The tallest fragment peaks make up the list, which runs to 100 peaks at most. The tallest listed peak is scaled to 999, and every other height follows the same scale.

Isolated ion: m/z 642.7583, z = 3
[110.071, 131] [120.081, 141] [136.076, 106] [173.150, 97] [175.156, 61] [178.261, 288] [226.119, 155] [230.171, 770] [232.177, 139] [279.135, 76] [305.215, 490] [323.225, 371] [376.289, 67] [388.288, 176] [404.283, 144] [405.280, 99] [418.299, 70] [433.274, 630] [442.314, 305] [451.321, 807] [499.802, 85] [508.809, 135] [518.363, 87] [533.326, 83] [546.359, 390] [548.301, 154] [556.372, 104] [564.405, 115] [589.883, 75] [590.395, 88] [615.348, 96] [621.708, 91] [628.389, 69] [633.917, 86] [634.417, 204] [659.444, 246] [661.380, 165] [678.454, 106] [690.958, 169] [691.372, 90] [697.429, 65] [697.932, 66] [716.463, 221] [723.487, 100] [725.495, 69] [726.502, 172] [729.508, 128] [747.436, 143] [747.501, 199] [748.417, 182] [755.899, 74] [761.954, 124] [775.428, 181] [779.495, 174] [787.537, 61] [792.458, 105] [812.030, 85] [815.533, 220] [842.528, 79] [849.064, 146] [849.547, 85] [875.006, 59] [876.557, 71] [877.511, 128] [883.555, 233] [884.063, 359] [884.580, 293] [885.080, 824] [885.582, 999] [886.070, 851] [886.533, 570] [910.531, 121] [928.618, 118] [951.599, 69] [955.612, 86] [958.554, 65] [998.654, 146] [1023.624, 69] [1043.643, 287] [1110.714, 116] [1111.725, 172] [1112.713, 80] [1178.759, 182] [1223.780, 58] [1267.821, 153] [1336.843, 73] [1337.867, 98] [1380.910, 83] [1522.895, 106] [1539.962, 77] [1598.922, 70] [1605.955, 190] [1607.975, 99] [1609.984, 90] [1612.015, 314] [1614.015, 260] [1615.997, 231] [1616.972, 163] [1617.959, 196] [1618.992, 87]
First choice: (tmtpro)-QILGVIDK(tmtpro)K(tmtpro) [99%]
Monoisotopic mass: 1925.2495 Da; Error: +1.8 ppm; Cleavages seen: 8 of 8; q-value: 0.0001
Peak annotations:
mz,ion
305.215,cleaved tag
405.280,a1
433.274,b1
442.314,y2²⁺
451.321,y1
518.363,a2
546.359,b2
556.372,y4²⁺
634.417,y6²⁺
659.444,b3
690.958,y7²⁺
716.463,b4
747.501,y8²⁺
787.537,a5
815.533,b5
928.618,b6
998.654,y3
1043.643,b7
1111.725,y4
1267.821,y6
1380.910,y7
Looks chimeric with: (tmtpro)-VEGGTPLFTLRK(tmtpro) [z=3] - b2 533.326, b5 748.417, b7 958.554, y7 1178.759, y11 1522.895

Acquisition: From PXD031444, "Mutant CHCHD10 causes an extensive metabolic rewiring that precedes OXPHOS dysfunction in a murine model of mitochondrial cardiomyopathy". Organism(s): Mus musculus. The sample: material: heart. The protease used was trypsin. Run on Orbitrap Fusion Lumos, fragmented with HCD.